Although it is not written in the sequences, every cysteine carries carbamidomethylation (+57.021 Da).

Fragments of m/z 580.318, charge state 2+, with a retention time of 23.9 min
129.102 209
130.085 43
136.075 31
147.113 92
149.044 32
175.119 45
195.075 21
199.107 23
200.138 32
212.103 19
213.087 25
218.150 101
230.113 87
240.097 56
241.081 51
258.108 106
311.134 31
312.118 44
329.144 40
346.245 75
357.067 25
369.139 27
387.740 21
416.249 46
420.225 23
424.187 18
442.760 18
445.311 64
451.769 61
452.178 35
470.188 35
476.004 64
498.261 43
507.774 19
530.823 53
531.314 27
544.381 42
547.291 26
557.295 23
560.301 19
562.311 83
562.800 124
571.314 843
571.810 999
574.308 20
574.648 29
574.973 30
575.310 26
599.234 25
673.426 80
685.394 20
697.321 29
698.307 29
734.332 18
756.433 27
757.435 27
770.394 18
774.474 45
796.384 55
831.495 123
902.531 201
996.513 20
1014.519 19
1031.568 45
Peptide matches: {"QEAGTEVVKAK": "99%"}
Theoretical neutral mass: 1158.6245 Da | Protein's organism: Homo sapiens | Measured neutral mass: 1158.621 Da | Order not fixed by the main ion series: none
Peak identities: 571.810 is parent-NH3++; 571.314 is parent-H2O++; 129.102 is y(1)-H2O+; 902.531 is y(9)+; 831.495 is y(8)+; 258.108 is b(2)+; 218.150 is y(2)+; 147.113 is y(1)+; 230.113 is a(2)+; 673.426 is y(6)+; 346.245 is y(3)+; 445.311 is y(4)+; 451.769 is y(9)++; 240.097 is b(2)-H2O+; 796.384 is b(8)-H2O+; 241.081 is b(2)-NH3+; 416.249 is y(8)++; 1031.568 is y(10)+; 774.474 is y(7)+; 312.118 is b(3)-NH3+; 498.261 is b(10)-H2O++; 130.085 is y(1)-NH3+; 544.381 is y(5)+; 329.144 is b(3)+; 470.188 is b(5)-NH3+; 200.138 is y(2)-H2O+; 311.134 is b(3)-H2O+; 697.321 is b(7)-H2O+; 369.139 is b(4)-NH3+; 599.234 is b(6)-NH3+; 387.740 is y(7)++; 507.774 is y(10)-NH3++; 442.760 is y(9)-H2O++

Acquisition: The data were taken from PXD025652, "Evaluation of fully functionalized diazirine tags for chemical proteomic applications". The sample was obtained from Homo sapiens. Digestion of the proteins employed trypsin. Acquired on Orbitrap Fusion Lumos with HCD.